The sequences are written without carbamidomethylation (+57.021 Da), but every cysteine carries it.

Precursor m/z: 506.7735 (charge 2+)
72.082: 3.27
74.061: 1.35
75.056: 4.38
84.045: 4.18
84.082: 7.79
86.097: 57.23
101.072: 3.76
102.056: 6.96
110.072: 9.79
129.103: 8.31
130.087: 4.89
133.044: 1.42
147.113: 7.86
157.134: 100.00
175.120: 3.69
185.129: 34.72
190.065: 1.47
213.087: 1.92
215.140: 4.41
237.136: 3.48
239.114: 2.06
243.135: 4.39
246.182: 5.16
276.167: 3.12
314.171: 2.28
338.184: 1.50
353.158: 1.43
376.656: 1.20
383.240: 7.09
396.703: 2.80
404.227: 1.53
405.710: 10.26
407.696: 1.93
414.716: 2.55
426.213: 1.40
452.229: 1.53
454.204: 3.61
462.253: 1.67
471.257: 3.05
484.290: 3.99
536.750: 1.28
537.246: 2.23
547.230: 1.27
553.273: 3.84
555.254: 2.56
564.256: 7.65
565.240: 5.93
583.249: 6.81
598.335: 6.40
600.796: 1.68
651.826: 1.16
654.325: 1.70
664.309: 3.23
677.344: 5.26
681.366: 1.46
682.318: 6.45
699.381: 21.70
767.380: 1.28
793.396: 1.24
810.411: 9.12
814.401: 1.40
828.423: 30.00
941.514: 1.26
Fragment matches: 147.113 y1 +K, 246.182 y2 +V, 383.240 y3 +H, 484.290 y4 +T, 598.335 y5 +N, 699.381 y6 +T, 828.423 y7 +E, 414.716 y7++, 941.514 y8 +L, 471.257 y8++, 185.129 b2 +AL, 314.171 b3 +E, 129.103 y1-H2O, 130.087 y1-NH3, 681.366 y6-H2O, 810.411 y7-H2O, 405.710 y7-H2O++, 462.253 y8-H2O++, 157.134 a2, 215.140 int. LE-CO, 237.136 int. HV, 239.114 int. TH, 243.135 int. LE, 338.184 int. THV, 353.158 int. NTH, 452.229 int. NTHV, 454.204 int. TNTH, 72.082 imm(V), 74.061 imm(T), 84.045 imm(E-H2O), 84.082 imm(K-NH3), 86.097 imm(L/I), 102.056 imm(E), 110.072 imm(H)
First choice: ALETNTHVK
Assignment confidence: confident
Modifications: none | Formula: C43H73N13O15 | Calculated mass: 1011.5349 Da | Precursor mass error: -2.4 ppm | Intensity explained: 82% | Order taken from the database: none

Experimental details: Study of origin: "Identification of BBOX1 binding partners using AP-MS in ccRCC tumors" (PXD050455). Sample species: Homo sapiens. The sample: material: cell-derived xenograft tumor; extract: HA-agarose immunoprecipitate, tryptic digest. The proteins had been digested by trypsin. Mass spectrometer Q Exactive HF, fragmentation HCD.